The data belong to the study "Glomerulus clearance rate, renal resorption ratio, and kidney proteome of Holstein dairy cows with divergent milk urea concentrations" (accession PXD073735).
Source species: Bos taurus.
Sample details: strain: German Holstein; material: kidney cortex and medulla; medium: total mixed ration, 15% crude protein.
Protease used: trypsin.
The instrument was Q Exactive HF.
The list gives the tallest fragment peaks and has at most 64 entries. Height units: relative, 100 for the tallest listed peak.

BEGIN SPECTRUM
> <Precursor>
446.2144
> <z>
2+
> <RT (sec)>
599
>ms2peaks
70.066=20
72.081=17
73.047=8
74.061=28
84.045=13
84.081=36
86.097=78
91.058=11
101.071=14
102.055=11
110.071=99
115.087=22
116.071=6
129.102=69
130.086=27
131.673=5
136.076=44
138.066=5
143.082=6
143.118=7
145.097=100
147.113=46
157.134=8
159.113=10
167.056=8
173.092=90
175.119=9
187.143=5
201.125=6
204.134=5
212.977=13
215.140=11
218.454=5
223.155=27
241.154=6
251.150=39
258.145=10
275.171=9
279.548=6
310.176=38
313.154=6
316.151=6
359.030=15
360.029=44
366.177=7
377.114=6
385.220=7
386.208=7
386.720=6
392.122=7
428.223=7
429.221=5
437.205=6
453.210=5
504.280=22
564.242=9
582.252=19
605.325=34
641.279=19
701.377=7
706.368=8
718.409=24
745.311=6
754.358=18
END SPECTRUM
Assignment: HLDSEYK
How sure: 99%
Mods: none
Formula: C39H58N10O14
Calculated monoisotopic mass: 890.4134 Da
Mass error: +1.0 ppm
Protein match: Transmembrane protein 19 (TMEM19, A0AAA9SQ75)
Species: Bos taurus
Neutral mass: 890.414 Da
Annotated peaks: 84.045 is imm(E-H2O), 84.081 is imm(K-NH3), 86.097 is imm(L/I), 102.055 is imm(E), 110.071 is imm(H), 129.102 is y1-H2O+, 130.086 is y1-NH3+, 136.076 is imm(Y), 147.113 is y1+, 223.155 is a2+, 251.150 is b2+, 310.176 is y2+, 316.151 is int(LDS), 366.177 is b3+, 437.205 is prec-H2O++, 453.210 is b4+, 564.242 is b5-H2O+, 582.252 is b5+, 641.279 is y5+, 745.311 is b6+, 754.358 is y6+